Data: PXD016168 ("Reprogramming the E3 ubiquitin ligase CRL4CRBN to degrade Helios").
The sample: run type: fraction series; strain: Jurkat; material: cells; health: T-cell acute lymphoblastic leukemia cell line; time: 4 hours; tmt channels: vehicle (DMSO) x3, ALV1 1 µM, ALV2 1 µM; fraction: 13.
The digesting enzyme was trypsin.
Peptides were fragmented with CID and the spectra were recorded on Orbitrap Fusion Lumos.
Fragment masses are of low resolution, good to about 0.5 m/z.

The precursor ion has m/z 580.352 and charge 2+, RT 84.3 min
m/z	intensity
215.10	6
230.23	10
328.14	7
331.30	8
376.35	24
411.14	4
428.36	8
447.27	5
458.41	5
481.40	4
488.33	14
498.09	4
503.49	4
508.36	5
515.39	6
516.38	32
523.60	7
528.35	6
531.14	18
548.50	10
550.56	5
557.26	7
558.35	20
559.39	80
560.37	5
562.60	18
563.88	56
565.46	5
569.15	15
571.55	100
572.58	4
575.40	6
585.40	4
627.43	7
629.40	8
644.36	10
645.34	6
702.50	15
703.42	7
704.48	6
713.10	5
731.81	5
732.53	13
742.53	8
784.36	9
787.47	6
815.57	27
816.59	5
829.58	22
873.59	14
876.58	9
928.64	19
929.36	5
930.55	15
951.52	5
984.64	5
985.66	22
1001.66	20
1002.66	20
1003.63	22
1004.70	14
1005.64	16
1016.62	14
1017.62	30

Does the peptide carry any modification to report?
Yes. To report: a TMT 6/10/11-plex tag on the N-terminus.

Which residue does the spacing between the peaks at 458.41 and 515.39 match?
The difference is 56.98, which corresponds to glycine (G), residue mass 57.02.

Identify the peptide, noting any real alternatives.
{"[+229.1629]-TSINGLLGR": 0.99}

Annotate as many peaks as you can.
215.10 -> y(2)-NH3 | 331.30 -> b(1) | 458.41 -> y(4) | 503.49 -> a(3) | 515.39 -> y(5) | 571.55 -> precursor-H2O(2+) | 627.43 -> b(4)-H2O | 629.40 -> y(6) | 702.50 -> b(5) | 703.42 -> b(5) isotope | 742.53 -> y(7) | 815.57 -> b(6) | 816.59 -> b(6) isotope | 829.58 -> y(8) | 928.64 -> b(7) | 985.66 -> b(8)

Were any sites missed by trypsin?
There are none.

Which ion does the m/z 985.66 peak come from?
m/z 985.66 is b(8): the first 8 residues (TSINGLLG), charge 1+.

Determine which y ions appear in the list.
y4, y5, y6, y7 and y8.

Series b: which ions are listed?
b1, b5, b6, b7 and b8.